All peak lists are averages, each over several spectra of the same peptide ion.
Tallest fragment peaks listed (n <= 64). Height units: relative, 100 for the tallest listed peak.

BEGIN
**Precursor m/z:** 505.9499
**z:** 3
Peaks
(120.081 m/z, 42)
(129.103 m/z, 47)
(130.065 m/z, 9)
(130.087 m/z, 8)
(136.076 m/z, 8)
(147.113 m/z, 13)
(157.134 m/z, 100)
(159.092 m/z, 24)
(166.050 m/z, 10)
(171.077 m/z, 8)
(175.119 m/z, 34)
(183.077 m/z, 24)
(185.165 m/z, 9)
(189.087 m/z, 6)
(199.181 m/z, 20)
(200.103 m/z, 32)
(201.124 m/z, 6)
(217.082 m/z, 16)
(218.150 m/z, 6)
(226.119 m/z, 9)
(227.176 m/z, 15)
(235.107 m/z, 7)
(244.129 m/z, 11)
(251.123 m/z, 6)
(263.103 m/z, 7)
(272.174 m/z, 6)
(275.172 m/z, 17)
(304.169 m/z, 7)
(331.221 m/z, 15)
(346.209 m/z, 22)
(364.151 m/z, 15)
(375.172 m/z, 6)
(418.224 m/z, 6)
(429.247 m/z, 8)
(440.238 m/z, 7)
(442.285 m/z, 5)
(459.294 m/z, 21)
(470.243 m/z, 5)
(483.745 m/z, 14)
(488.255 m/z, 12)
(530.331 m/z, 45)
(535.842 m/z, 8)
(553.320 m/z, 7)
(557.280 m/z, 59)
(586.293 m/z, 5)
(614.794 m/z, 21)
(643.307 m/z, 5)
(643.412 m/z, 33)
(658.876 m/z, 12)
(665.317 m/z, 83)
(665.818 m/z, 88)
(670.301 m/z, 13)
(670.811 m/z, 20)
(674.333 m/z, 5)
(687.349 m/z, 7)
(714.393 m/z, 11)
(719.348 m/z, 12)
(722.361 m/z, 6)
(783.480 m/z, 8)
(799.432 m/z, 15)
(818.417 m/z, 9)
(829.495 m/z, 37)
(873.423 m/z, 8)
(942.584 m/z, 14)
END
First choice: AQMDKLWLALAGAK (prob. 99%)
Elemental formula: C69H114N18O18S
Explained intensity: 35%
Fragment annotation:
147.11 y1
218.15 y2
275.17 y3
346.21 y4
459.29 y5
530.33 y6
643.41 y7
829.50 y8
942.58 y9
535.84 y10^2
658.88 y12^2
200.10 b2
687.35 b6
873.42 b7
129.10 y1-H2O
130.09 y1-NH3
201.12 y2-NH3
714.39 y13-NH3^2
183.08 b2-NH3
375.17 MDK internal
488.26 MDKL internal
159.09 W immonium

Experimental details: Organism of origin: Escherichia coli. Fragmentation method: HCD.